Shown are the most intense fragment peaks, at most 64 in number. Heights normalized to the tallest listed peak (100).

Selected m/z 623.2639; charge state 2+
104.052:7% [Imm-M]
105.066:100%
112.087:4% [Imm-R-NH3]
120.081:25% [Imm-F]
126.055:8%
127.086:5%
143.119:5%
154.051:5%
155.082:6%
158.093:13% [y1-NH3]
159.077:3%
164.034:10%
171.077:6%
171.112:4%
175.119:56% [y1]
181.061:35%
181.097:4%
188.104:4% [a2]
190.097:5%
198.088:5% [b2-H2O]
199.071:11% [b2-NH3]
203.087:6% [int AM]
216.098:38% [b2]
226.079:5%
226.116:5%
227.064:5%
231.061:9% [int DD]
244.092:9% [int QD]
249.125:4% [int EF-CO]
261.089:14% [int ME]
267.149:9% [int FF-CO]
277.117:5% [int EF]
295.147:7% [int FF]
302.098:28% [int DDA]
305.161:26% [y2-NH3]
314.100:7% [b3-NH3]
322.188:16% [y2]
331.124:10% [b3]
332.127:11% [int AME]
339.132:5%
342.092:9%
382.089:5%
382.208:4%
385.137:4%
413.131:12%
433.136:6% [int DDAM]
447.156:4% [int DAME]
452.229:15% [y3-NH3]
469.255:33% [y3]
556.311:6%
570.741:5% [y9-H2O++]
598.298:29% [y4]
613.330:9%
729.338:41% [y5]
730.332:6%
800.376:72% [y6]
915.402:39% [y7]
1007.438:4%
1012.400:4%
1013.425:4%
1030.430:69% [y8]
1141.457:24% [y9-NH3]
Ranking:
1. SQDDAMEFFR (0.99)
Modifications: none
Molecular formula: C53H76N14O19S
Matched intensity: 70%
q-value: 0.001
Precursor neutral mass: 1244.513 Da

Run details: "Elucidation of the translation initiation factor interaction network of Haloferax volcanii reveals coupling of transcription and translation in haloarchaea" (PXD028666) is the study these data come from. Taxonomy: Haloferax volcanii. Sample details: material: cytoplasmic extract, nickel affinity eluate; extract: His6-tag co-affinity isolation, tryptic digest. Enzyme: trypsin. The measurements used LTQ Orbitrap Velos as the mass spectrometer and HCD for fragmentation.